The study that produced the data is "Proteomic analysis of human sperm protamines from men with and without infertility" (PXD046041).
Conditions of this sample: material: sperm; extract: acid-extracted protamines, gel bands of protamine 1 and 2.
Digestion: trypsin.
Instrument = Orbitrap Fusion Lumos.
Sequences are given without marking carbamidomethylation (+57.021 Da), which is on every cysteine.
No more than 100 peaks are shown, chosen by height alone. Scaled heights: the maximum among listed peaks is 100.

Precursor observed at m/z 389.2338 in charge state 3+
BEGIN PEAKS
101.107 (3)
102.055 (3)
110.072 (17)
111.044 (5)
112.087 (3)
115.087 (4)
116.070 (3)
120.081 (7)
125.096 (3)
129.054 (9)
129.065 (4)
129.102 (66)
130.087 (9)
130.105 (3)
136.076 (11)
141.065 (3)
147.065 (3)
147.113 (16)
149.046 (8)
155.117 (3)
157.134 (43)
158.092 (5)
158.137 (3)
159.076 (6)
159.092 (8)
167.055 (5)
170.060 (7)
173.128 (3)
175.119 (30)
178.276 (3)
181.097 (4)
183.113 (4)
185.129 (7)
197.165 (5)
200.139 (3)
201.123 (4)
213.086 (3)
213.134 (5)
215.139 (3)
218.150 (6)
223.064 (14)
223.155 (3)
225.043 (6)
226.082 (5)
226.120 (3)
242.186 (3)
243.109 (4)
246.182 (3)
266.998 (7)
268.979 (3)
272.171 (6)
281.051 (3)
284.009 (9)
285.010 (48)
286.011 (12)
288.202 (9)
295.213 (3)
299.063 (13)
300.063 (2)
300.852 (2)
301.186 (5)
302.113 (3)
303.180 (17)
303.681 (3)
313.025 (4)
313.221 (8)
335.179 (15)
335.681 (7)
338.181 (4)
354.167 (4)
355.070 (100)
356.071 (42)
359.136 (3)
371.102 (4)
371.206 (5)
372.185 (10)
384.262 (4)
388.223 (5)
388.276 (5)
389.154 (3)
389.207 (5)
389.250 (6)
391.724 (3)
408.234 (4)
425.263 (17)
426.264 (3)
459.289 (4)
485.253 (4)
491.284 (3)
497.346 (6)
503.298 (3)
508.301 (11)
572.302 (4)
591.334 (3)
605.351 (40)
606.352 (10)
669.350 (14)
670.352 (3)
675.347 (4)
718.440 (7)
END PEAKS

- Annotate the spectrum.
  101.11 = imm(K) | 110.07 = imm(H) | 112.09 = imm(R-17) | 157.13 = a2 | 158.09 = y1-17 | 158.14 = a2 isotope | 175.12 = y1 | 185.13 = b2 | 213.13 = y3(2+) | 288.20 = y2 | 295.21 = b3-18 | 303.18 = y5-64(2+) | 303.68 = y5-64(2+) isotope | 313.22 = b3 | 335.18 = y5(2+) | 335.68 = y5(2+) isotope | 384.26 = b4 | 391.72 = y6(2+) | 408.23 = y3-17 | 425.26 = y3 | 426.26 = y3 isotope | 459.29 = y8-64(2+) | 491.28 = y8(2+) | 497.35 = b5 | 508.30 = y4-64 | 572.30 = y4 | 605.35 = y5-64 | 606.35 = y5-64 isotope | 669.35 = y5 | 670.35 = y5 isotope | 718.44 = y6-64

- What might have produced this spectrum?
  ALKALPM[Oxidation]HIR
Probability: 99%

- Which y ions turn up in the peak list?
  y1, y2, y3, y4, y5, y6 and y8.

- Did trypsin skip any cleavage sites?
  1 (after K3).